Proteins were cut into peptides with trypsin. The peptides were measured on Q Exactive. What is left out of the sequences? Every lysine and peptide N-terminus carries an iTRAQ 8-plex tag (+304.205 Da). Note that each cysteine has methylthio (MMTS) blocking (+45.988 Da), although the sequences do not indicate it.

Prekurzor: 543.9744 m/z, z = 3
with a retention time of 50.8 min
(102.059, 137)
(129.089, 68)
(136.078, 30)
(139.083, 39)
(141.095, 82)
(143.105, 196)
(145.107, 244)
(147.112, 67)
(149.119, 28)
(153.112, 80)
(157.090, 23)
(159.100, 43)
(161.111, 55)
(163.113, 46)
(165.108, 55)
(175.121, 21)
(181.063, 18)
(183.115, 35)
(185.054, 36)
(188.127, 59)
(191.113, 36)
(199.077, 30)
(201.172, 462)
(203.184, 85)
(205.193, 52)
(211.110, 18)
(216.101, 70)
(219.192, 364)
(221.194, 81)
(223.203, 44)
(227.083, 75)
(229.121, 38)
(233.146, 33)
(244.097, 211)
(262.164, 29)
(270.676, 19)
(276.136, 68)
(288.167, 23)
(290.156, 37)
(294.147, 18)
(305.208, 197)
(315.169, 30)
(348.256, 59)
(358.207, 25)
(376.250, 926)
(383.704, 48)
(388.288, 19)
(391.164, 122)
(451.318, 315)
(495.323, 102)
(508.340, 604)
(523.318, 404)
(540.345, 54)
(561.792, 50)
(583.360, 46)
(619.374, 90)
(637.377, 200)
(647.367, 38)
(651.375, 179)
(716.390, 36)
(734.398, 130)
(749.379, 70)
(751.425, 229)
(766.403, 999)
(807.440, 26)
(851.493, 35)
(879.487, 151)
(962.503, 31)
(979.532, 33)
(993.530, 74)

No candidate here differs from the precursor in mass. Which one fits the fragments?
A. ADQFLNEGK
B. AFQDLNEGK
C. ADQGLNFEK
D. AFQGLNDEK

Answer B: AFQDLNEGK. Count of matched b and y ions: 8 for A, 11 for B, 2 for C and 5 for D.

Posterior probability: 99%
Matched peaks:
  451.318 y1 +K
  508.340 y2 +G
  637.377 y3 +E
  751.425 y4 +N
  979.532 y6 +DL
  376.250 b1 +A
  523.318 b2 +F
  651.375 b3 +Q
  766.403 b4 +D
  879.487 b5 +L
  993.530 b6 +N
  619.374 y3-H2O
  734.398 y4-NH3
  962.503 y6-NH3
  749.379 b4-NH3
  348.256 a1
  495.323 a2
  851.493 a5
  229.121 int. DL
  276.136 int. FQ
  391.164 int. FQD